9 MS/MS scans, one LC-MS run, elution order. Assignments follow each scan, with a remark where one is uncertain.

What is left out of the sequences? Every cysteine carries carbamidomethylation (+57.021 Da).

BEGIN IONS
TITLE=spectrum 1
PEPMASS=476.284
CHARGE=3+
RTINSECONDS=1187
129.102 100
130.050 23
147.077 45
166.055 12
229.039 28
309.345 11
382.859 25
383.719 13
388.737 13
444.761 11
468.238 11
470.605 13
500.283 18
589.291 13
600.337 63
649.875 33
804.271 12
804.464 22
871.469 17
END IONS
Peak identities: 589.291 -> y_5, 871.469 -> y_8 +GPK, 500.283 -> y_9 2+ +K, 600.337 -> y_11 2+ +TV, 649.875 -> y_12 2+ +V, 470.605 -> p-NH3 3+
Assignment: KVTVKGPKGEERV
Estimated probability: 90%
Not ruled out: none in contention

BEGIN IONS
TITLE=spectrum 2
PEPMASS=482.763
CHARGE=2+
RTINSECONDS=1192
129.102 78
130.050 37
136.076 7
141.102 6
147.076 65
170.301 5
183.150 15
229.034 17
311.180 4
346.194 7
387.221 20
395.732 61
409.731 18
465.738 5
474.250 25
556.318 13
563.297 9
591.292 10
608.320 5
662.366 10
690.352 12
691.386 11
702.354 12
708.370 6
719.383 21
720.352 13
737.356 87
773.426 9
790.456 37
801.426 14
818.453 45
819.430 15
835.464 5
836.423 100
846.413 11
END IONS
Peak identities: 147.076 -> y_1 +Q, 737.356 -> y_6, 836.423 -> y_7 +V, 556.318 -> b_5, 719.383 -> b_6 +Y, 818.453 -> b_7 +V, 409.731 -> b_7 2+, 130.050 -> y_1-NH3, 702.354 -> b_6-NH3, 801.426 -> b_7-NH3, 691.386 -> a_6, 790.456 -> a_7, 474.250 -> p-NH3 2+, 136.076 -> Imm-Y
Assignment: KVGRDYVQ
Estimated probability: 95%
Not ruled out: none in contention

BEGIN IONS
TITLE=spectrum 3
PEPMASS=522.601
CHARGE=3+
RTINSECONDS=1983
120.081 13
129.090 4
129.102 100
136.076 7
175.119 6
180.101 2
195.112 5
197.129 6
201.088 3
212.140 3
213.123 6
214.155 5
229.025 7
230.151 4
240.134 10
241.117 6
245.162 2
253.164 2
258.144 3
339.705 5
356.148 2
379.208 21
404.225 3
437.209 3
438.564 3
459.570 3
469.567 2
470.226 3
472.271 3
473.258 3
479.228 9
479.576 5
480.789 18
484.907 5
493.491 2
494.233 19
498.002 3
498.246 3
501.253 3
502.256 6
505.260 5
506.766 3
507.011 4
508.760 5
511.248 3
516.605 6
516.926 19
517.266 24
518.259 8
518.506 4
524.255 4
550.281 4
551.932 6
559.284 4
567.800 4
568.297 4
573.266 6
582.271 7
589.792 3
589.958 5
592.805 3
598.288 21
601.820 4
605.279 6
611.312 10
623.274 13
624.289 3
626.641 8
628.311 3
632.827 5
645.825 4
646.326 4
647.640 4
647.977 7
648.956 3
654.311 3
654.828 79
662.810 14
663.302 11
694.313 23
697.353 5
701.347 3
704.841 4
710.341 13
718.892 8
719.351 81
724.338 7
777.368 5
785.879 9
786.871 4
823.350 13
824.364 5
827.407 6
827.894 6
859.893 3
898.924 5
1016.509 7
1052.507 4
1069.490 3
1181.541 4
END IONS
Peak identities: 339.705 -> y_5 2+, 404.225 -> y_6 2+ +E, 567.800 -> y_9 2+ +TPE, 611.312 -> y_10 2+ +S, 654.828 -> y_11 2+ +S, 719.351 -> y_12 2+ +E, 258.144 -> b_2 +KE, 1016.509 -> y_8-NH3, 508.760 -> y_8-NH3 2+, 559.284 -> y_9-NH3 2+, 645.825 -> y_11-H2O 2+, 710.341 -> y_12-H2O 2+, 240.134 -> b_2-H2O, 241.117 -> b_2-NH3, 230.151 -> a_2, 516.926 -> p-NH3 3+, 120.081 -> Imm-F, 568.297 -> y_9 2+ isotope, 646.326 -> y_11-H2O 2+ isotope
Assignment: KESSTPEEFSRRL
Estimated probability: 99%
Not ruled out: none in contention
Likely co-fragmented peptide: KQIM(ox)GGFKETKEAEDGFR/4 at m/z 522.51, with 175.119 -> y_1, 379.208 -> y_3, 494.233 -> y_4, 623.274 -> y_5, 694.313 -> y_6, 823.350 -> y_7, 1181.541 -> y_10

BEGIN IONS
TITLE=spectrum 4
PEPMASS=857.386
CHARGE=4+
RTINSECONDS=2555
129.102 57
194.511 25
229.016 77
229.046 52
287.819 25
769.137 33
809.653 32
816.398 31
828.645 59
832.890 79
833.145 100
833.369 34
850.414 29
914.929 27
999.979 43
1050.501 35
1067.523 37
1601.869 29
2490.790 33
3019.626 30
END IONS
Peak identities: no assignments
Assignment: unknown

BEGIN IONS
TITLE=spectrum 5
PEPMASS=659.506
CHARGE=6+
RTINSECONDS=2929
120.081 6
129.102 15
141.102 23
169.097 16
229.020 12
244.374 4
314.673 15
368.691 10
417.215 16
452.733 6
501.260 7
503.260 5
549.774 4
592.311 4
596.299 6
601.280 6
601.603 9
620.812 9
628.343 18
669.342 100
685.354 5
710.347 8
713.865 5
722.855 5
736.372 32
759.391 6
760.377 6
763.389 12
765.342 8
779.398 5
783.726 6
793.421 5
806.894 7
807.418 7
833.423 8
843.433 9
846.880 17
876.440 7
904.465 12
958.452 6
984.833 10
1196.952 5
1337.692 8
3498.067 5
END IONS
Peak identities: no assignments
Assignment: no confident match

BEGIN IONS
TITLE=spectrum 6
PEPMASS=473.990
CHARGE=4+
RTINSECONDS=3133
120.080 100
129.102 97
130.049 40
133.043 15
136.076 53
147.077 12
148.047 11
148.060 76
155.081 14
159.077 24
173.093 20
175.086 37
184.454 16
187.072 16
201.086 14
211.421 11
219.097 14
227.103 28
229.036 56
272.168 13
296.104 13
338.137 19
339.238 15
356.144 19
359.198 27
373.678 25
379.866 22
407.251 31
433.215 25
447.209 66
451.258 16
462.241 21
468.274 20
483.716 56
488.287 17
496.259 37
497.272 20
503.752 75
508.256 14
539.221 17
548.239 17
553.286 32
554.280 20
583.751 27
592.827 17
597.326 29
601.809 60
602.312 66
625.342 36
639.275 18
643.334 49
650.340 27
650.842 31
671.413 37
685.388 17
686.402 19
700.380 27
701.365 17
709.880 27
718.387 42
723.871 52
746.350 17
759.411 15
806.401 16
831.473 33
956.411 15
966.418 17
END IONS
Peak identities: 148.060 -> y_1 +E, 219.097 -> y_2 +A, 447.209 -> y_4 +VE, 601.809 -> b_10 2+, 650.340 -> b_11 2+ +P, 723.871 -> b_12 2+ +F, 130.049 -> y_1-H2O, 201.086 -> y_2-H2O, 462.241 -> internal-RAFS, 120.080 -> Imm-F, 602.312 -> b_10 2+ isotope, 650.842 -> b_11 2+ isotope
Assignment: KRFHGRAFSDPFVEAE
Estimated probability: 90%
Not ruled out: none in contention
Likely co-fragmented peptide: KLPEEEAECYFHSRP/4 at m/z 473.72, with 272.168 -> y_2, 339.238 -> b_3, 496.259 -> y_4, 597.326 -> b_5, 643.334 -> y_5, 966.418 -> y_7

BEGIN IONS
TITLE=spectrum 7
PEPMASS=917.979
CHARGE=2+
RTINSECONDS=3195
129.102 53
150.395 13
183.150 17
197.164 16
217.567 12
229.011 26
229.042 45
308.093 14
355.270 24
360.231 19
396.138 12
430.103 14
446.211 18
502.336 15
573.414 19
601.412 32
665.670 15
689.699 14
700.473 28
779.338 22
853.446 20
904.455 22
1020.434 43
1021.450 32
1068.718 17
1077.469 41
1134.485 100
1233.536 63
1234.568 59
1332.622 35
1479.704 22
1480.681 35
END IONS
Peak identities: no assignments
Assignment: no reliable match

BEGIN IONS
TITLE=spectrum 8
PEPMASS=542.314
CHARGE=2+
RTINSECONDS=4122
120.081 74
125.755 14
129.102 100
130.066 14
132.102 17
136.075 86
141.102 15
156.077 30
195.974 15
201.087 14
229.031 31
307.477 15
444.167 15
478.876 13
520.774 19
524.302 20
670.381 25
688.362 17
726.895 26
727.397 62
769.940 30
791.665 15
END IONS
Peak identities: no assignments
Assignment: not identified

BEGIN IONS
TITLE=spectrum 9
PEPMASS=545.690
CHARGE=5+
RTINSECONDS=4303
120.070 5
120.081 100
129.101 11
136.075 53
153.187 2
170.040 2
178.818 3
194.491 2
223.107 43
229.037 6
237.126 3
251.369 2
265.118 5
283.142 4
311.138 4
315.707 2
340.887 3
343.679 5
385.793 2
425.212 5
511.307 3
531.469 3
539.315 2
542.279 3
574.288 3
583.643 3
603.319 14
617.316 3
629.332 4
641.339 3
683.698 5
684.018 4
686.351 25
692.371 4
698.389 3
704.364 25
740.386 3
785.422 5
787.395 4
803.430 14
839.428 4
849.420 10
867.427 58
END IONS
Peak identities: no assignments
Assignment: no reliable match

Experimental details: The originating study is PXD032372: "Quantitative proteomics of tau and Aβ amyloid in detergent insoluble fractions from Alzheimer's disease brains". Source organism: Homo sapiens. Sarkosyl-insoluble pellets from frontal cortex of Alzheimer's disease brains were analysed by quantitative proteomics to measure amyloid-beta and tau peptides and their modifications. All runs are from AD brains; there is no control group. The sample: material: frontal cortex; clinical group: Alzheimer's disease. The enzyme used for digestion was Lys-N. Tandem mass spectra were obtained on Orbitrap Eclipse by means of HCD fragmentation.